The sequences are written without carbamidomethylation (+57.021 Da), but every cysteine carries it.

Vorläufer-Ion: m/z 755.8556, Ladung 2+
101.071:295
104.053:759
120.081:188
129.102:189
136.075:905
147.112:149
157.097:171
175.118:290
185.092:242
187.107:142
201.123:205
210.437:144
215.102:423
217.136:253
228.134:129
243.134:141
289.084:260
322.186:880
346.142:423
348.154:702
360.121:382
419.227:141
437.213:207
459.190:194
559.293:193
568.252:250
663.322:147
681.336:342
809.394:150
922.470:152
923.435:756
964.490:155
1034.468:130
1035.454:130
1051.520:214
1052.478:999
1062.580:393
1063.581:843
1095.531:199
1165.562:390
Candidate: VDMLENQLMDFR [firm]
Mods: none
Precursor mass error: +0.7 ppm
Share of listed intensity explained: 53%
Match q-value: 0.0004
Measured neutral mass: 1509.697 Da
Cleavage: one end was not made by the enzyme
Stretches of unproven order: V1-D2
Identified fragments:
1052.48	y8
322.19	y2
104.05	immonium M
923.44	y7
346.14	b3
215.10	b2
1165.56	y9
681.34	y5
101.07	immonium Q
175.12	y1
568.25	y4
437.21	y3
120.08	immonium F
809.39	y6
663.32	y5-H2O
187.11	a2
243.13	internal LE
1035.45	y8-NH3
1034.47	y8-H2O

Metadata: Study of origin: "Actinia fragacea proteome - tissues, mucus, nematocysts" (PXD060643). Organism of origin: Actinia fragacea. Sample details: material: nematocysts; extract: SDT buffer protein extract, trypsin digest. The enzyme used for digestion was trypsin. For these measurements the instrument was Q Exactive HF.